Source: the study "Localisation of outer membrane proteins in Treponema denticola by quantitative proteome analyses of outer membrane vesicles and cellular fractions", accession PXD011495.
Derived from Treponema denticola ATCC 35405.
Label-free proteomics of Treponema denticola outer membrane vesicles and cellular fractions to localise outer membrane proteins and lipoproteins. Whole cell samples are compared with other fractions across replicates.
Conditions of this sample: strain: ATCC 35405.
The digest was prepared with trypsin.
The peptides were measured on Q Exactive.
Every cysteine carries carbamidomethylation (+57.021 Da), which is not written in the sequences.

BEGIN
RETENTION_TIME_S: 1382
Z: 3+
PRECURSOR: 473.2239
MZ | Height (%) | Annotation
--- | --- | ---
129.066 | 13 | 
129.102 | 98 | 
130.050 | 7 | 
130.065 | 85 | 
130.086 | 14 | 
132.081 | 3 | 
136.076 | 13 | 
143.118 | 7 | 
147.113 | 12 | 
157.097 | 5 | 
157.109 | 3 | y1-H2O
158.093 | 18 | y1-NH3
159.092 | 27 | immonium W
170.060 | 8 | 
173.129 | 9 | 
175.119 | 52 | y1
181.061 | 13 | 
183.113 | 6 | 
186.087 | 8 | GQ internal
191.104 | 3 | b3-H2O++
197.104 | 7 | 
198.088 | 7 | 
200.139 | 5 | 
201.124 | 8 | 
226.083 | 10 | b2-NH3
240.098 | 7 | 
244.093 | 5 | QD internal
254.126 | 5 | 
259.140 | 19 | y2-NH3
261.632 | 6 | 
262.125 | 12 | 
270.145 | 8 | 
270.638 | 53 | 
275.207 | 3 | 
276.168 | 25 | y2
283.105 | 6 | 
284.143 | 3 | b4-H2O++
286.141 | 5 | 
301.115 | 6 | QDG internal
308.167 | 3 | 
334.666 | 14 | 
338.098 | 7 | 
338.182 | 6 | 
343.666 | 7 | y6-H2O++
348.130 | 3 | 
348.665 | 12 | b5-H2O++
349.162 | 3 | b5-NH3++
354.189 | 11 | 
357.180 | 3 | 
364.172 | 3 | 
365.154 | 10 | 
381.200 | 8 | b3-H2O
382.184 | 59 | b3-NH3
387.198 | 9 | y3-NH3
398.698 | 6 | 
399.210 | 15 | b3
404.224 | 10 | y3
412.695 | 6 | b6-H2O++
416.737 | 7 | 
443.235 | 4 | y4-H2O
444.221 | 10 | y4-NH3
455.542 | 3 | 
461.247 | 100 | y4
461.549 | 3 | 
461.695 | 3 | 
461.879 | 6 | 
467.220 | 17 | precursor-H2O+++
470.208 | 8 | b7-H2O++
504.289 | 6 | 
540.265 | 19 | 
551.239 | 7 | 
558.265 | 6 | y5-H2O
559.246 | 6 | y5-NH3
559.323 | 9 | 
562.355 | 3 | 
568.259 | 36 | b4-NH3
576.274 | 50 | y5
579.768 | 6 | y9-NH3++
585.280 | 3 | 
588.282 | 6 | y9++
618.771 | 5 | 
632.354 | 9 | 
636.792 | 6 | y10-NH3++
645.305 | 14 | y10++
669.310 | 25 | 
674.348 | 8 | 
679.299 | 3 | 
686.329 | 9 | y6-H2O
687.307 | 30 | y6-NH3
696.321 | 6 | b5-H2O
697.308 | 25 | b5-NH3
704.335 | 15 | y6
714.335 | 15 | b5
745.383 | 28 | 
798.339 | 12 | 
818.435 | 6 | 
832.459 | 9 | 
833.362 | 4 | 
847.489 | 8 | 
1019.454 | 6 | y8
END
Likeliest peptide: QNRWEQDGQTR
How sure: very high, 99%
Formula: C57H88N22O21
Calculated monoisotopic mass: 1416.6494 Da
Matched intensity: 50%
Bond coverage: 9 of 10
Protein match: Single-stranded DNA-binding protein (ssb, Q73M33)
Protein's organism: Treponema denticola
Observed mass: 1416.650 Da